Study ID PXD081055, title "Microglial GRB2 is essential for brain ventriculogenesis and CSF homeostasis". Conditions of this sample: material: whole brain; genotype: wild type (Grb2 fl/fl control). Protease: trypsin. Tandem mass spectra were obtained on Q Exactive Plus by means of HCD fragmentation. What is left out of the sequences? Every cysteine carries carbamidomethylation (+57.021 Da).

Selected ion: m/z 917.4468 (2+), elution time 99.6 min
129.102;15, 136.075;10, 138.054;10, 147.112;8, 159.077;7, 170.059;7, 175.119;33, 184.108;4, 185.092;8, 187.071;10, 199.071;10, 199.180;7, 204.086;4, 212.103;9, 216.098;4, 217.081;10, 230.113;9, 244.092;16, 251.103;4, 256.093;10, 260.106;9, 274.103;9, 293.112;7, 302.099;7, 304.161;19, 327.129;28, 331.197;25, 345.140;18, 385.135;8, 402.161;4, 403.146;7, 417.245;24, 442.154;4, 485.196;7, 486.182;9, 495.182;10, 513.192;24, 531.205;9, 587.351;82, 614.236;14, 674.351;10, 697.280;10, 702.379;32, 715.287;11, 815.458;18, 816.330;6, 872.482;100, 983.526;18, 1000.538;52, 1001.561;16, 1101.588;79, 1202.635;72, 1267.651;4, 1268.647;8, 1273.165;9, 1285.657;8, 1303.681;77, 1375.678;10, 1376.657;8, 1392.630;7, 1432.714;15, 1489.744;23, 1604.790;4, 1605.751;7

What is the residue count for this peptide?
18 amino acid residues.

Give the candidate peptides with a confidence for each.
AGTDGETTTQGLDGLLER
Posterior probability: 99%

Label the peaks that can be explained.
175.119 -> y1+, 304.161 -> y2+, 417.245 -> y3+, 587.351 -> y5+, 702.379 -> y6+, 815.458 -> y7+, 872.482 -> y8+, 1000.538 -> y9+, 1101.588 -> y10+, 1202.635 -> y11+, 1303.681 -> y12+, 1432.714 -> y13+, 1489.744 -> y14+, 230.113 -> b3+, 345.140 -> b4+, 402.161 -> b5+, 531.205 -> b6+, 212.103 -> b3-H2O+, 327.129 -> b4-H2O+, 513.192 -> b6-H2O+, 614.236 -> b7-H2O+, 715.287 -> b8-H2O+, 816.330 -> b9-H2O+, 159.077 -> internal GT, 187.071 -> internal GE, 199.071 -> internal TD-H2O, 217.081 -> internal TD, 256.093 -> internal GTD-H2O, 274.103 -> internal GTD, 302.099 -> internal DGE, 403.146 -> internal TDGE

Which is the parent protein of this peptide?
Fructose-bisphosphate aldolase C (Aldoc, P05063), residues 117 to 134.